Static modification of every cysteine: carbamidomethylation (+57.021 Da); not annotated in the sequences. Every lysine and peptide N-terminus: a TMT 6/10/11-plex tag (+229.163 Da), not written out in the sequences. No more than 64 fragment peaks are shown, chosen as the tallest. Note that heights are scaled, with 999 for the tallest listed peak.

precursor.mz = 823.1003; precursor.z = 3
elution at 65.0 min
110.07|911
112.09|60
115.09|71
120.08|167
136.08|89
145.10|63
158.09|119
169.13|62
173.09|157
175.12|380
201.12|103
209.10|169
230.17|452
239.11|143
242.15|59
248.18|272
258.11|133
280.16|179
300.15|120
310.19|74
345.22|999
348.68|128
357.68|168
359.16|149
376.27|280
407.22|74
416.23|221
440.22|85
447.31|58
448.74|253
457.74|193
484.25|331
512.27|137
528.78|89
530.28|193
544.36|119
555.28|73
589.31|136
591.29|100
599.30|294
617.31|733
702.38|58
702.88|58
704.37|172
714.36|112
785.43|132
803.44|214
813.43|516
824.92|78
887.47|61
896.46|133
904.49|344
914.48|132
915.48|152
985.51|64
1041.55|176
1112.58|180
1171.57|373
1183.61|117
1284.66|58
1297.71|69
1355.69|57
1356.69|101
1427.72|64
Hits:
- ADNSPVTAADIAAHTVIMDGLR, 99%
Modifications: only the fixed ones
Chemical formula: C102[13C]4H176N29[15N]O35S
Bond coverage: 17 of 21
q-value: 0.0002
Peak annotations:
110.07|911 <imm H>
112.09|60 <imm R-NH3>
115.09|71 <n/a>
120.08|167 <n/a>
136.08|89 <n/a>
145.10|63 <int(TA-CO)>
158.09|119 <y1-NH3>
169.13|62 <n/a>
173.09|157 <int(TA)>
175.12|380 <y1>
201.12|103 <int(VT)>
209.10|169 <int(AH)>
230.17|452 <whole tag>
239.11|143 <int(HT)>
242.15|59 <n/a>
248.18|272 <n/a>
258.11|133 <int(AAD)>
280.16|179 <n/a>
300.15|120 <int(ADI)>
310.19|74 <n/a>
345.22|999 <y3>
348.68|128 <n/a>
357.68|168 <n/a>
359.16|149 <int(TAAD)>
376.27|280 <n/a>
407.22|74 <n/a>
416.23|221 <b2>
440.22|85 <n/a>
447.31|58 <n/a>
448.74|253 <n/a>
457.74|193 <n/a>
484.25|331 <n/a>
512.27|137 <n/a>
528.78|89 <n/a>
530.28|193 <b3>
544.36|119 <n/a>
555.28|73 <int(PVTAAD)>
589.31|136 <a4>
591.29|100 <y5>
599.30|294 <b4-H2O>
617.31|733 <b4>
702.38|58 <n/a>
702.88|58 <n/a>
704.37|172 <y6>
714.36|112 <b5>
785.43|132 <y7-H2O>
803.44|214 <y7>
813.43|516 <b6>
824.92|78 <n/a>
887.47|61 <y8-NH3>
896.46|133 <b7-H2O>
904.49|344 <y8>
914.48|132 <b7>
915.48|152 <b7 iso1>
985.51|64 <b8>
1041.55|176 <y9>
1112.58|180 <y10>
1171.57|373 <b10>
1183.61|117 <y11>
1284.66|58 <b11>
1297.71|69 <n/a>
1355.69|57 <b12>
1356.69|101 <n/a>
1427.72|64 <n/a>

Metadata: The digest was prepared with trypsin.